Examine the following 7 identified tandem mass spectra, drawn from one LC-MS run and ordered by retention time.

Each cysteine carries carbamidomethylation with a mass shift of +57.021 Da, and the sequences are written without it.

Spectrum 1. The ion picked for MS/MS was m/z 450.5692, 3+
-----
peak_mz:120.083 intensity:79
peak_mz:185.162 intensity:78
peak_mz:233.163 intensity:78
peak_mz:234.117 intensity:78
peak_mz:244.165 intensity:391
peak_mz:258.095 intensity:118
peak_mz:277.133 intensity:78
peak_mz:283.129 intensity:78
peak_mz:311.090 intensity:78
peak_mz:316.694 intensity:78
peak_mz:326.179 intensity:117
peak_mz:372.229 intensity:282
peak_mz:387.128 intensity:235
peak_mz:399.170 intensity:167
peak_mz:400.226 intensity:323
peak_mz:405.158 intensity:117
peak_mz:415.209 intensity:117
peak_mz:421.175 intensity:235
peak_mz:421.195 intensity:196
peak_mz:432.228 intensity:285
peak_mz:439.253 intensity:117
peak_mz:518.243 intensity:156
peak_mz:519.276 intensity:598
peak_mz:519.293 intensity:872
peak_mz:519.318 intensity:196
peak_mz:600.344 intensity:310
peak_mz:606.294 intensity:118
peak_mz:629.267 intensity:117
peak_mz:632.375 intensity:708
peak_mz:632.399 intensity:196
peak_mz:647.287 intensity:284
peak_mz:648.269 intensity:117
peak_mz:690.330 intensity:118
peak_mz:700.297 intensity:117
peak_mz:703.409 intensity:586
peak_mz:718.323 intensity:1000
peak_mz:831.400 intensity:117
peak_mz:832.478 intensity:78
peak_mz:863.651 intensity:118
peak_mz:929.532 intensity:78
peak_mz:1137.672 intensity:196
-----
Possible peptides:
1. FLCPEALFQPK - secure, 99%
Observed mass: 1348.686 Da
What each peak is: immonium F at 120.083 | a2 at 233.163 | y2 at 244.165 | y5++ at 316.694 | y3 at 372.229 | b3 at 421.195 | b4 at 518.243 | y4 at 519.293 | b5-H2O at 629.267 | y5 at 632.375 | b5 at 647.287 | a6 at 690.330 | y6 at 703.409 | b6 at 718.323 | b7 at 831.400

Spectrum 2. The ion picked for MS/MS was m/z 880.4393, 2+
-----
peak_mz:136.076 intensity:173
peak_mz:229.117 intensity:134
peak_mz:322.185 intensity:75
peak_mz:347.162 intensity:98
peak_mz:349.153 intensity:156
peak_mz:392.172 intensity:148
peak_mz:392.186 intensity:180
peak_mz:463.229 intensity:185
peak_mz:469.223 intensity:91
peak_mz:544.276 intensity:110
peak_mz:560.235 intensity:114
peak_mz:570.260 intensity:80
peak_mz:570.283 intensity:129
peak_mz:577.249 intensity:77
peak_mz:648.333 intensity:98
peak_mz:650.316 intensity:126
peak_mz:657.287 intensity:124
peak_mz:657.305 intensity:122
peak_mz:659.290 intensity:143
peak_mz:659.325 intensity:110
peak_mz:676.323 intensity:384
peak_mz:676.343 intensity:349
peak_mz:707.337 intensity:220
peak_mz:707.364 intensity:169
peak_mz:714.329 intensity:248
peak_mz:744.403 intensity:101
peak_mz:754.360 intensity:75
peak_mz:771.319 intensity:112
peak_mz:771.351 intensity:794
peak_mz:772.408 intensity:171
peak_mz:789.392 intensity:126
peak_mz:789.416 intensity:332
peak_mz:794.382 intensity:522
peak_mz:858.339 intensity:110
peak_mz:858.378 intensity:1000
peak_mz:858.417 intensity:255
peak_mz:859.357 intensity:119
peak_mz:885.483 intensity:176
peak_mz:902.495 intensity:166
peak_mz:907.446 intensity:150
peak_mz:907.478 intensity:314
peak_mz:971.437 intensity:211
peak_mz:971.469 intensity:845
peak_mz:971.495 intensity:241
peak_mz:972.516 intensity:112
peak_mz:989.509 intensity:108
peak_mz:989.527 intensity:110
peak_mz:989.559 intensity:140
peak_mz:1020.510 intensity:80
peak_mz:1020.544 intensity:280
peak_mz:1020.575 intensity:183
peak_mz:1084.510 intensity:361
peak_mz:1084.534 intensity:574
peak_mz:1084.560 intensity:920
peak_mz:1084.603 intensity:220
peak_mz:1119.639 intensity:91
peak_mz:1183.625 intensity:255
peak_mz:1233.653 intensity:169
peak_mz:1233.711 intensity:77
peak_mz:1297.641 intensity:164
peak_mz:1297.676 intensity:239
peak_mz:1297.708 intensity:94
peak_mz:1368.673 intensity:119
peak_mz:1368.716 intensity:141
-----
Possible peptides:
1. DLYANVLLSGGSTM(+15.99)FR - secure, 99%
Observed mass: 1758.864 Da
What each peak is: immonium Y at 136.076 | b2 at 229.117 | y2 at 322.185 | b3 at 392.186 | y3 at 469.223 | b5-NH3 at 560.235 | y4 at 570.260 | a6 at 648.333 | y5 at 657.305 | b6 at 676.323 | y13-NH3++ at 676.343 | y6 at 714.329 | y7 at 771.351 | b7 at 789.416 | y8-CH4SO at 794.382 | y8 at 858.378 | b8-NH3 at 885.483 | b8 at 902.495 | y9 at 971.469 | b9-NH3 at 972.516 | b9 at 989.527 | y10-CH4SO at 1020.544 | y10 at 1084.534 | y11 at 1183.625 | y12-CH4SO at 1233.653 | y12 at 1297.641 | y13 at 1368.673

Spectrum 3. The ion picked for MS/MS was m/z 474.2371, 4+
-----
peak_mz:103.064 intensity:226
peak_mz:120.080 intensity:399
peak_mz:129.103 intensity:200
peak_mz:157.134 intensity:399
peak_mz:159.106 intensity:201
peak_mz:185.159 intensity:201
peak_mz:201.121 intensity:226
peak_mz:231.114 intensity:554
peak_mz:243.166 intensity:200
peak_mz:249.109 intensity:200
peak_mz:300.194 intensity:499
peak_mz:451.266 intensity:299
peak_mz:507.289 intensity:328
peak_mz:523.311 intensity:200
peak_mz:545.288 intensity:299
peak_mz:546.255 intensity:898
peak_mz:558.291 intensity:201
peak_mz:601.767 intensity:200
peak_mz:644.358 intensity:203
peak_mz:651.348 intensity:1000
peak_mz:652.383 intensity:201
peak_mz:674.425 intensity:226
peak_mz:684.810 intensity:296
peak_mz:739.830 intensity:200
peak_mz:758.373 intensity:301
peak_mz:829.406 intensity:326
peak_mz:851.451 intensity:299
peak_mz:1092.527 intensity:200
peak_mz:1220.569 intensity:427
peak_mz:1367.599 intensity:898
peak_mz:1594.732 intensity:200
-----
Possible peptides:
1. SVLVQFEDFANHNAFR - probable, 90%
Observed mass: 1892.919 Da
What each peak is: immonium F at 120.080 | b3 at 300.194 | y9++ at 546.255 | y10-H2O++ at 601.767 | y12-NH3++ at 739.830 | y6 at 758.373 | y7 at 829.406 | y11 at 1367.599 | y13 at 1594.732

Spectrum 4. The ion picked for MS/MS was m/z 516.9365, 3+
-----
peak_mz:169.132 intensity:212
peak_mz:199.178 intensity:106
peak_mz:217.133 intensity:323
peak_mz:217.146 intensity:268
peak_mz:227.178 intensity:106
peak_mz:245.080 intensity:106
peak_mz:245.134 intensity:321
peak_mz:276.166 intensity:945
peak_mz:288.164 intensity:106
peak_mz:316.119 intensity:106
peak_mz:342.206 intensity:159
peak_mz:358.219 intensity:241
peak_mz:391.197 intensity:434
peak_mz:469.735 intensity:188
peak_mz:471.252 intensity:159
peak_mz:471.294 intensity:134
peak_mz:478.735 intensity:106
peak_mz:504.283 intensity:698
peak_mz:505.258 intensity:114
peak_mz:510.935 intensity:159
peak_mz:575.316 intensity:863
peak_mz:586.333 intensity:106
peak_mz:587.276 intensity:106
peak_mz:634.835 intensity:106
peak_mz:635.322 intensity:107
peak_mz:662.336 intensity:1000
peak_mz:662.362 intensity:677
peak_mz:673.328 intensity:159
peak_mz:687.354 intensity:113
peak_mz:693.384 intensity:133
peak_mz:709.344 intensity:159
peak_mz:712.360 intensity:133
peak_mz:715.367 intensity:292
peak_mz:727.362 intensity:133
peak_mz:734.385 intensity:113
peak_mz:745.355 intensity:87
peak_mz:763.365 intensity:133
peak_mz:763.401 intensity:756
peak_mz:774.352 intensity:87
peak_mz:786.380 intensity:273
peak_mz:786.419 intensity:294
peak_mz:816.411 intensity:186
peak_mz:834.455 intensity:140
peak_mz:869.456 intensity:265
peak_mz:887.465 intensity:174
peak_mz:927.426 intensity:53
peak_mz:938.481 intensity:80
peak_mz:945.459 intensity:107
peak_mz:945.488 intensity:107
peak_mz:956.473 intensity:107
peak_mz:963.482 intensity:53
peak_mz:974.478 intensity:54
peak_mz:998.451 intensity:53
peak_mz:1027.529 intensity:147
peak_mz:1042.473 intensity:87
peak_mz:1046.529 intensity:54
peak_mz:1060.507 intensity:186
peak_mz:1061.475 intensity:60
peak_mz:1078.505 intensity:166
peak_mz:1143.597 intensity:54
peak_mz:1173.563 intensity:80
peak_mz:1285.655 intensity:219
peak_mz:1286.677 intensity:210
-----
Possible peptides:
1. IMLLDEATSALDTR - secure, 99%
Observed mass: 1547.788 Da
What each peak is: a2 at 217.133 | LL internal at 227.178 | DE internal at 245.080 | b2 at 245.134 | y2 at 276.166 | y5++ at 288.164 | DEA internal at 316.119 | LLD internal at 342.206 | b3 at 358.219 | y3 at 391.197 | LLDE internal at 471.252 | b4 at 471.294 | y4 at 504.283 | prec-H2O+++ at 510.935 | y5 at 575.316 | b5 at 586.333 | y6 at 662.336 | y13-H2O++ at 709.344 | b6 at 715.367 | y7 at 763.401 | b7 at 786.419 | y8-H2O at 816.411 | y8 at 834.455 | b8-H2O at 869.456 | b8 at 887.465 | y9-H2O at 945.459 | b9-H2O at 956.473 | y9 at 963.482 | b9 at 974.478 | b10-H2O at 1027.529 | y10-H2O at 1060.507 | y10-NH3 at 1061.475 | y10 at 1078.505 | y11-H2O at 1173.563 | y12-H2O at 1286.677

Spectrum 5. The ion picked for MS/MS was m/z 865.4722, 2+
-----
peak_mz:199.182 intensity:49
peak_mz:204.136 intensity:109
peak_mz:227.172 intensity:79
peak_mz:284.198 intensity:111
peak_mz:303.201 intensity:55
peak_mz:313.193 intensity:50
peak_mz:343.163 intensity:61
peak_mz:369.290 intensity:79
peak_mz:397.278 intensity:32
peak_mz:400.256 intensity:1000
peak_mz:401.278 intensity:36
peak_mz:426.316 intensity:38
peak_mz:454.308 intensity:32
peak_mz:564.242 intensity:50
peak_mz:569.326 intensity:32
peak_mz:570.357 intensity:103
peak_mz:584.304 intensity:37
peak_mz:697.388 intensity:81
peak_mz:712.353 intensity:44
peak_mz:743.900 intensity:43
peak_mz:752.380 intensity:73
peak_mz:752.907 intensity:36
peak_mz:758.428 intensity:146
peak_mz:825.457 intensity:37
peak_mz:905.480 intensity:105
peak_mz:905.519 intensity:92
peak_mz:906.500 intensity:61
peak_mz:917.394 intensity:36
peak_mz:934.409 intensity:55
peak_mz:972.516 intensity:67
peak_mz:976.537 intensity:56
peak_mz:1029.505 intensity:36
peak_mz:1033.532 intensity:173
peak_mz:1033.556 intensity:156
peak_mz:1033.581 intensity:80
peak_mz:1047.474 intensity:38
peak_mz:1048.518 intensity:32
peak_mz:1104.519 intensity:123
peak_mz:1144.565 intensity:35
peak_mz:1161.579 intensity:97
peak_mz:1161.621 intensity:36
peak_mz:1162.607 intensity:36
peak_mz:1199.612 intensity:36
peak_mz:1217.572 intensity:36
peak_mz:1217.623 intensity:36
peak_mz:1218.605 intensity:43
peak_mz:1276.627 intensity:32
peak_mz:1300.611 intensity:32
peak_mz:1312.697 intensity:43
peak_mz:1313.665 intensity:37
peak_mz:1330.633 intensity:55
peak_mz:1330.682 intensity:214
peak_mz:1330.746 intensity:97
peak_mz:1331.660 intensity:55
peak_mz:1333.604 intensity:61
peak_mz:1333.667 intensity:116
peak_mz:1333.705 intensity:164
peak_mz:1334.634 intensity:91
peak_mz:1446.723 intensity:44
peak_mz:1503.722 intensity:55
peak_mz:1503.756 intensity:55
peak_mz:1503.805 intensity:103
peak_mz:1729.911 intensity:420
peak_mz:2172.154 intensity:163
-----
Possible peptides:
1. ILGLGDQGAFGMGIPVGK - secure, 99%
Observed mass: 1728.930 Da
What each peak is: a2 at 199.182 | y2 at 204.136 | b2 at 227.172 | b3 at 284.198 | y3 at 303.201 | GLGD internal at 343.163 | b4 at 397.278 | y4 at 400.256 | b5 at 454.308 | b6 at 569.326 | y6 at 570.357 | b7 at 697.388 | y16++ at 752.380 | y8 at 758.428 | b9 at 825.457 | y9 at 905.480 | b10 at 972.516 | y10 at 976.537 | y11 at 1033.556 | y12-NH3 at 1144.565 | y12 at 1161.621 | y13 at 1276.627 | b14-H2O at 1312.697 | b14-NH3 at 1313.665 | b14 at 1330.682 | y14 at 1333.667 | y15 at 1446.723 | y16 at 1503.756

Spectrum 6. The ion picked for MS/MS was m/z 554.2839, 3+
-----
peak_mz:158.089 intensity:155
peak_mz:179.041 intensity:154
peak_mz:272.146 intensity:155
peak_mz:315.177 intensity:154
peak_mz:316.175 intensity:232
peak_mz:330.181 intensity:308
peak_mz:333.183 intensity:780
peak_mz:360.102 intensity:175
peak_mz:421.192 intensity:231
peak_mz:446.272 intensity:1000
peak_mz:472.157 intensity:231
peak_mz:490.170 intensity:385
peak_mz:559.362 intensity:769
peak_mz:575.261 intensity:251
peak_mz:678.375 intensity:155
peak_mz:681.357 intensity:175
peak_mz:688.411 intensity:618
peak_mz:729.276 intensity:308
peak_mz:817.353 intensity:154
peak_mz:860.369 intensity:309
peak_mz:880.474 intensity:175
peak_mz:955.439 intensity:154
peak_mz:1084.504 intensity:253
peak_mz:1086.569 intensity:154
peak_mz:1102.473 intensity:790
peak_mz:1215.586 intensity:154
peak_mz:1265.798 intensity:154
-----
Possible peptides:
1. GAGTDEDTLIEILASR - probable, 90%
Observed mass: 1659.830 Da
What each peak is: a3 at 158.089 | y3-H2O at 315.177 | y3 at 333.183 | y4 at 446.272 | y5 at 559.362 | y6 at 688.411 | b8-H2O at 729.276 | b9 at 860.369 | b10-H2O at 955.439 | b11-H2O at 1084.504 | b11 at 1102.473 | b12 at 1215.586

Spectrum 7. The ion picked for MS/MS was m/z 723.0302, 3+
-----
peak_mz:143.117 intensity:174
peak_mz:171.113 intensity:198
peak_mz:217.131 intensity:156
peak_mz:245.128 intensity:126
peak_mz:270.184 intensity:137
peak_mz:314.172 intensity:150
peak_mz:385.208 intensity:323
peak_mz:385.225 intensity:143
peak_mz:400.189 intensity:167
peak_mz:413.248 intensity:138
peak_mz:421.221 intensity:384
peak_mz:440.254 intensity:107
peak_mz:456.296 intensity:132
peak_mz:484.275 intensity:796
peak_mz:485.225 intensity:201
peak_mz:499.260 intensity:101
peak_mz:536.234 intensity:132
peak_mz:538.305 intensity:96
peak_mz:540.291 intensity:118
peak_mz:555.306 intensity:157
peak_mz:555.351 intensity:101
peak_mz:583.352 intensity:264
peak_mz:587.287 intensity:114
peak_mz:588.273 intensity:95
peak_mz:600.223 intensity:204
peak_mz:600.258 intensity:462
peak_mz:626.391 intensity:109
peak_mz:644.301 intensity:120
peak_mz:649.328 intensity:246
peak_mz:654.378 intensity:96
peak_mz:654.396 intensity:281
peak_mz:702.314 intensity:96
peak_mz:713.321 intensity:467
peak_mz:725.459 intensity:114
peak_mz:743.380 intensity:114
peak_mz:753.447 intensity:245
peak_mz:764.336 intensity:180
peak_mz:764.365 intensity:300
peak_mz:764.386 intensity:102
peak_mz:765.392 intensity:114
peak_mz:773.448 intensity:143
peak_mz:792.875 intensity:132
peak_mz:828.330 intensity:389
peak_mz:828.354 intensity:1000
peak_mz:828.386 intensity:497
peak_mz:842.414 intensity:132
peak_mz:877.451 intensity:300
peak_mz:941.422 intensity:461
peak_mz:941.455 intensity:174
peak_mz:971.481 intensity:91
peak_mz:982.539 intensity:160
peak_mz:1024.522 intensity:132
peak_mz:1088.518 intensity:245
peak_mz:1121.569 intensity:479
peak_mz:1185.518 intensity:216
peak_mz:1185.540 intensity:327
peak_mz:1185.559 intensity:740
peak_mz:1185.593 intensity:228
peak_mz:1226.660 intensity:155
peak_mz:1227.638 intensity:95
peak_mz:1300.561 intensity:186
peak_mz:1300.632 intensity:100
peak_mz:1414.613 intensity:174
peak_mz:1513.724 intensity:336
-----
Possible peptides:
1. GIVDVVAVNDPFIDLDYM(+15.99)R - secure, 99%
Observed mass: 2166.069 Da
What each peak is: a2 at 143.117 | b2 at 171.113 | PF internal at 245.128 | b3 at 270.184 | VDV internal at 314.172 | b4 at 385.208 | y3-CH4SO at 421.221 | b5 at 484.275 | y3 at 485.225 | a6 at 555.351 | b6 at 583.352 | a7 at 626.391 | y5-CH4SO at 649.328 | b7 at 654.378 | y5 at 713.321 | a8 at 725.459 | b8 at 753.447 | y6-CH4SO at 764.365 | y13++ at 792.875 | y6 at 828.354 | y14++ at 842.414 | y7-CH4SO at 877.451 | y7 at 941.455 | b10 at 982.539 | y8 at 1088.518 | y9-CH4SO at 1121.569 | y9 at 1185.559 | b12 at 1226.660 | y11 at 1414.613 | y12 at 1513.724

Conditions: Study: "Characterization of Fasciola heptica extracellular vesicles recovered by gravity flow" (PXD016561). Sample organism: Fasciola hepatica. Extracellular vesicles from 5 h adult worm excretory-secretory culture, concentrated by gravity flow dialysis (1000 kDa) and 0.2 µm filtered; in-solution trypsin digestion, C18 stage tip, nanoLC-ESI-MS/MS on Orbitrap Fusion, Mascot/Scaffold search. Conditions of this sample: material: extracellular vesicles from excretory-secretory products; time: adult stage, 5 h culture; extract: gravity flow dialysis isolation. Proteolytic enzyme: trypsin.